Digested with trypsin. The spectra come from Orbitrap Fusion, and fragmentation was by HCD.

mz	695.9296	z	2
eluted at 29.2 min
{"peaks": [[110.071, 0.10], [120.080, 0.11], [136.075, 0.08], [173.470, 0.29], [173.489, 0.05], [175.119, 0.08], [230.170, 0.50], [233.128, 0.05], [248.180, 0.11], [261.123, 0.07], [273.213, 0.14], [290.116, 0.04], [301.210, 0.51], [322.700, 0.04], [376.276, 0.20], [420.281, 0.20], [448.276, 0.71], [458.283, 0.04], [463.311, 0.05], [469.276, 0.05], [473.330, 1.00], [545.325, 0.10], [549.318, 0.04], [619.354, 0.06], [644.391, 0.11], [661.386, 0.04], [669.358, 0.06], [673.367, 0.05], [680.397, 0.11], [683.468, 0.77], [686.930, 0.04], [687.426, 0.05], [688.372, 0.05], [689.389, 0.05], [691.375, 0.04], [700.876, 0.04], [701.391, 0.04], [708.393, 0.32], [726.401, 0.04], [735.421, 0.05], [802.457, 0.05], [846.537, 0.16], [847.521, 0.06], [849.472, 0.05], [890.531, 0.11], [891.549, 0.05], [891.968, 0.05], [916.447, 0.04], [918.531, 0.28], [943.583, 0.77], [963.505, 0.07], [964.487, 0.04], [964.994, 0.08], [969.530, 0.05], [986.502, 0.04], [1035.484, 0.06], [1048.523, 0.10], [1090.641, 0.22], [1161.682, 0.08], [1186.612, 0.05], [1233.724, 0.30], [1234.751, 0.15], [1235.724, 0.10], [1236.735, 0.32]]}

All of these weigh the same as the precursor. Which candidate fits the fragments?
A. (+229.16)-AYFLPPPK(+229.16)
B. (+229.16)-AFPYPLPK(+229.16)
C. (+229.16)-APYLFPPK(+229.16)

B, (+229.16)-AFPYPLPK(+229.16).

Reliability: 99%
Identified fragments:
* 376.276 = y1
* 473.330 = y2
* 683.468 = y4
* 846.537 = y5
* 943.583 = y6
* 1090.641 = y7
* 301.210 = b1
* 448.276 = b2
* 545.325 = b3
* 708.393 = b4
* 918.531 = b6
* 273.213 = a1
* 420.281 = a2
* 680.397 = a4
* 890.531 = a6
* 686.930 = parent-H2O²⁺
* 233.128 = int PY-CO
* 261.123 = int PY
* 120.080 = immonium F
* 136.075 = immonium Y
* 230.170 = tag ion